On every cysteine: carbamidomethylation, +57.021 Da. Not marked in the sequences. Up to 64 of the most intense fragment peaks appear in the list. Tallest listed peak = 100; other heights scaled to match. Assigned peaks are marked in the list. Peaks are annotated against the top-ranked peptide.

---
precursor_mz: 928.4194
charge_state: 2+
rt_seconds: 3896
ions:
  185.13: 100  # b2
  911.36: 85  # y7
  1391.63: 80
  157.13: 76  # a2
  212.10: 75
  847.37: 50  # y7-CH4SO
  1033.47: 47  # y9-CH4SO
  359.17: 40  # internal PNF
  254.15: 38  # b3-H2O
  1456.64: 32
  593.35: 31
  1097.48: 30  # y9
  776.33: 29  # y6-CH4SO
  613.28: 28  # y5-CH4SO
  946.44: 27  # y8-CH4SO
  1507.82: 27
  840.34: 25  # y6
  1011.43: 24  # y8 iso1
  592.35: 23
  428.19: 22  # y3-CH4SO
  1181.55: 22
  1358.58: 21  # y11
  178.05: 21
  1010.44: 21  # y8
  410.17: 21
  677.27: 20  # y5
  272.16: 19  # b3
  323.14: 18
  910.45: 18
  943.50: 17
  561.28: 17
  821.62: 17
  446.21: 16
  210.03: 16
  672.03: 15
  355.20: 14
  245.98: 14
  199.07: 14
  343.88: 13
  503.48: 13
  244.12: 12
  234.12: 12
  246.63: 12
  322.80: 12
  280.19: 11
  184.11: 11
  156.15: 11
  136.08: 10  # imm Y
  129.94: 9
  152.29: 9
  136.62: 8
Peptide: AISEPNFSVAYANM(ox)CR(+10) (confident)
Theoretical neutral mass: 1854.8268 Da; Intensity explained: 53%; Cleavages seen: 8 of 15; Source protein: Eukaryotic translation initiation factor 4 gamma 1 (EIF4G1, Q04637); Observed mass: 1854.824 Da; Stretches of unproven order: A1-I2, E4-P5, N6-F7, A12-R16

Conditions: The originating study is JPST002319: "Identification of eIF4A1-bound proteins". Sample: Homo sapiens. Enzyme used for proteolysis: trypsin. Note that the instrument was Q Exactive.